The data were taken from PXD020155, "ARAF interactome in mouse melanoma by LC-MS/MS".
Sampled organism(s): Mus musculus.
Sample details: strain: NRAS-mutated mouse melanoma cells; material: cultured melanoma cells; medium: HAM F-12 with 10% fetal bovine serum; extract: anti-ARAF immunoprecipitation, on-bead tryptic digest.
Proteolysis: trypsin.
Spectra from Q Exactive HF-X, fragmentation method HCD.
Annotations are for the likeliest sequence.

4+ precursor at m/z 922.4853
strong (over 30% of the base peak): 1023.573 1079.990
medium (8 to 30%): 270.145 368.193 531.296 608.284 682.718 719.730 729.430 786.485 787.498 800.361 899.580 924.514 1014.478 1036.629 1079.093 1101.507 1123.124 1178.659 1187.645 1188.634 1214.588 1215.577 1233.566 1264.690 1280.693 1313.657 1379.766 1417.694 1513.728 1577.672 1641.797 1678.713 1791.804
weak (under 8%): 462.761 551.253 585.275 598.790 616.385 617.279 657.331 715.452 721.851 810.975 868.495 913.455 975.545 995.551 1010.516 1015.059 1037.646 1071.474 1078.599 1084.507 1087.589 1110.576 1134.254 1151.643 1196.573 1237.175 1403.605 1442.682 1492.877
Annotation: y5 at 616.385, y6 at 715.452, y7 at 786.485, y8 at 899.580, y9 at 1036.629, y10 at 1151.643, y11 at 1280.693, y12 at 1379.766, y13 at 1492.877, y14 2+ at 810.975, y15 2+ at 868.495, y18 2+ at 1023.573, y18 3+ at 682.718, y19 2+ at 1087.589, y20 2+ at 1123.124, y21 2+ at 1187.645, y22 2+ at 1237.175, b10 at 1014.478, b11 at 1101.507, b11 2+ at 551.253, b12 at 1214.588, b13 at 1313.657, b13 2+ at 657.331, b14 at 1442.682, b14 2+ at 721.851, b15 at 1513.728, b16 at 1641.797, y18-NH3 2+ at 1015.059, y19-H2O 2+ at 1078.599, y19-NH3 2+ at 1079.093, b3-H2O at 270.145, b12-H2O at 1196.573, b12-H2O 2+ at 598.790
Putative peptide: SSLATM[Oxidation]AHAQSLVEAQPNVDKLVEDHLAVQSLIR
Confidence in the match: 99%
Could also be: none close
Modifications: oxidation on M6
Theoretical neutral mass: 3685.9098 Da
Precursor error: +0.6 ppm
Explained intensity: 57%
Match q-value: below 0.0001
Source protein: 2-oxoglutarate dehydrogenase complex component E1 (Ogdh, Q60597)
Location: 102-135
Taxon: Mus musculus